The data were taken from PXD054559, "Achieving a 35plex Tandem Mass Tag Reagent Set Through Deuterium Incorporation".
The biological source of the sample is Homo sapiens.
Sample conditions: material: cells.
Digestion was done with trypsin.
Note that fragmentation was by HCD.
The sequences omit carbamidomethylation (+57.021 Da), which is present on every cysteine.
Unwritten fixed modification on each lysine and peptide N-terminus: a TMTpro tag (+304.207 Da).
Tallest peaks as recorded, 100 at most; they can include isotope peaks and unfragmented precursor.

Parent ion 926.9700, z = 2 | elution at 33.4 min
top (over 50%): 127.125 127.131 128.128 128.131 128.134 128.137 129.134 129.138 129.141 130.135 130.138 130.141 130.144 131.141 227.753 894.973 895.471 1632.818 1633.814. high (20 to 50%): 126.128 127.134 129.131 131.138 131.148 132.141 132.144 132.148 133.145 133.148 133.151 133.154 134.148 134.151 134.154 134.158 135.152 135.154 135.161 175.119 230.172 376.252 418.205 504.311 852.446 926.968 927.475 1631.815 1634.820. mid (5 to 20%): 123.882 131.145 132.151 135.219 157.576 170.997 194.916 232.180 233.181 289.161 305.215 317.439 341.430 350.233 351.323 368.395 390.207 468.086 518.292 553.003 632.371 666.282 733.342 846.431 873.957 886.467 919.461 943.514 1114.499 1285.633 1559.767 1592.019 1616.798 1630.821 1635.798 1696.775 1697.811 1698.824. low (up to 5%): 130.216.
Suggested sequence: AQQM[Oxidation]VEILSDENR [99%]
Bonds covered: 8 of 12 | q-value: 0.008 | Organism: Homo sapiens | Measured neutral mass: 1851.925 Da
Assignments: 175.119 [y_1], 289.161 [y_2], 418.205 [y_3], 733.342 [y_6], 846.431 [y_7], 376.252 [b_1], 504.311 [b_2], 632.371 [b_3], 1285.633 [y_11-CH4SO], 943.514 [b_6-CH4SO], 894.973 [parent-CH4SO++], 926.968 [parent++], 305.215 [tag ion], 126.128 [reporter], 127.125 [reporter], 127.131 [reporter], 127.134 [reporter], 128.128 [reporter], 128.131 [reporter], 128.134 [reporter], 128.137 [reporter], 129.131 [reporter], 129.134 [reporter], 129.138 [reporter], 129.141 [reporter], 130.135 [reporter], 130.138 [reporter], 130.141 [reporter], 130.144 [reporter], 131.138 [reporter], 131.141 [reporter], 131.145 [reporter], 131.148 [reporter], 132.141 [reporter], 132.144 [reporter], 132.148 [reporter], 132.151 [reporter], 133.145 [reporter], 133.148 [reporter], 133.151 [reporter], 133.154 [reporter], 134.148 [reporter], 134.151 [reporter], 134.154 [reporter], 134.158 [reporter], 135.152 [reporter], 135.154 [reporter], 135.161 [reporter], 895.471 [parent-CH4SO++ 13C], 927.475 [parent++ 13C]